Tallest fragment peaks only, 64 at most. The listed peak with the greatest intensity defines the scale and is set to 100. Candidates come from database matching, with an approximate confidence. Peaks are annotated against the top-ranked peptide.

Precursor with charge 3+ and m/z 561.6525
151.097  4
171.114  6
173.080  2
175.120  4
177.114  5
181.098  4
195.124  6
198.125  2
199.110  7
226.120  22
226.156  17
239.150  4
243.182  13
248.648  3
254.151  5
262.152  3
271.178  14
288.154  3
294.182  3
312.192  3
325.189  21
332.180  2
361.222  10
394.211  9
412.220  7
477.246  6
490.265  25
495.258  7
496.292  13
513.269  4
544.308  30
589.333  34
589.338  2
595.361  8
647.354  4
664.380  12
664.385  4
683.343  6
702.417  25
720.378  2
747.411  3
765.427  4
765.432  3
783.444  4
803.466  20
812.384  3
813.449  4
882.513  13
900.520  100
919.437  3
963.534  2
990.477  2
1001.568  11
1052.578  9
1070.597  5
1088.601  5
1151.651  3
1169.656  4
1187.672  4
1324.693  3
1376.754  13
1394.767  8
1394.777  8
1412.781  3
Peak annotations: 175.120 [y1] | 262.152 [y2] | 361.222 [y3] | 490.265 [y4] | 589.333 [y5] | 702.417 [y6] | 803.466 [y7] | 900.520 [y8] | 1001.568 [y9] | 1088.601 [y10] | 1187.672 [y11] | 1412.781 [y13] | 271.178 [b2] | 496.292 [b4] | 248.648 [b4++] | 595.361 [b5] | 783.444 [b7] | 882.513 [y8-H2O] | 1070.597 [y10-H2O] | 1169.656 [y11-H2O] | 1394.767 [y13-H2O] | 254.151 [b2-NH3] | 664.380 [b6-H2O] | 765.427 [b7-H2O] | 963.534 [b9-H2O] | 243.182 [a2] | 171.114 [int. TP-CO] | 181.098 [int. TP-H2O] | 198.125 [int. PQ-CO] | 199.110 [int. TP] | 226.120 [int. PQ] | 294.182 [int. PTL-H2O] | 312.192 [int. PTL] | 325.189 [int. VPQ] | 412.220 [int. PQVS] | 513.269 [int. PQVST]
Call: [Carbamyl]-KVPQVSTPTLVEVSR
Confidence in the match: tentative
Also possible: K[Carbamyl]VPQVSTPTLVEVSR [doubtful]
The fragments leave the site open.

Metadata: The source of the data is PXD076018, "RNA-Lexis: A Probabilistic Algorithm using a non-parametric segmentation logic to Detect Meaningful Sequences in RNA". The sample comes from Homo sapiens. Proteolysis: trypsin. The instrument used was Orbitrap Exploris 480. Peaks come from MaxQuant's processed lists, in which most multiply charged fragments are given as 1+.